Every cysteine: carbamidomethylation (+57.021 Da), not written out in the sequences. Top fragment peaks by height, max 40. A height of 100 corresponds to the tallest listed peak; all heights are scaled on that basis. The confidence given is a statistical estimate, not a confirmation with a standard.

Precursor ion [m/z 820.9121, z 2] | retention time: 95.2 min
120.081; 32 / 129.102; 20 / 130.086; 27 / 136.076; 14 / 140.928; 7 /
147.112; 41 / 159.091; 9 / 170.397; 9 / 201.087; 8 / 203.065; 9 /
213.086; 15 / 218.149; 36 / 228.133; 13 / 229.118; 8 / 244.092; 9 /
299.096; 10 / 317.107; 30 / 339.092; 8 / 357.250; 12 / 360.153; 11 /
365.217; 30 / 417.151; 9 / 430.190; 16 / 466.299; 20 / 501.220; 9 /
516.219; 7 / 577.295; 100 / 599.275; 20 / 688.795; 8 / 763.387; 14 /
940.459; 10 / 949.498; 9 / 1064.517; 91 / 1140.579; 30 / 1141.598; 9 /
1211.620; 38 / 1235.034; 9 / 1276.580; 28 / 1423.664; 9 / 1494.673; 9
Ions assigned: y1 +K = 147.112; y2 +A = 218.149; y3 +F = 365.217; y5 +PD = 577.295; y8 +LLD[Cation:Na] = 940.459; y10 +SL = 1140.579; y11 +A = 1211.620; y14^2 +SNI = 763.387; b2 +DS = 203.065; b3 +N = 317.107; b4 +I = 430.190; b10 = 1064.517; b13 +PDF = 1423.664; y1-H2O = 129.102; y1-NH3 = 130.086; b3-H2O = 299.096; internal-PD = 213.086; internal-NI = 228.133; internal-PDF = 360.153; Imm-F = 120.081
Assignment: DSNIASLLLDPDFAK with a sodium ion in place of a proton (+21.982 Da) (unlocalised) [0.90]
Protein: 6-phosphogluconate dehydrogenase, decarboxylating (Mp_5g10660, A0AAF6BH09) | Organism: Marchantia polymorpha | Neutral mass: 1639.810 Da

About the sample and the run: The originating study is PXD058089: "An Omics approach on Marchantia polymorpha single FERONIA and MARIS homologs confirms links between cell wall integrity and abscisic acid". Sampled organism(s): Marchantia polymorpha. The study compares Marchantia polymorpha knock-down mutants of the FERONIA homolog (Mpfer-1) and the MARIS homolog (Mpmri-1) with wild-type Tak-1 and Tak-2 by transcriptomics and proteomics. It asks how these cell wall integrity components regulate defense and abscisic acid responses. Experimental condition: run type: fraction series; material: thallus with rhizoids; pooled conditions: Tak-1, Tak-2, Mpfer-1, Mpmri-1; extract: strong cation exchange fractionation; fraction: SCX fraction 5. Enzyme: trypsin. The measurements used Q Exactive Plus as the mass spectrometer and HCD for fragmentation.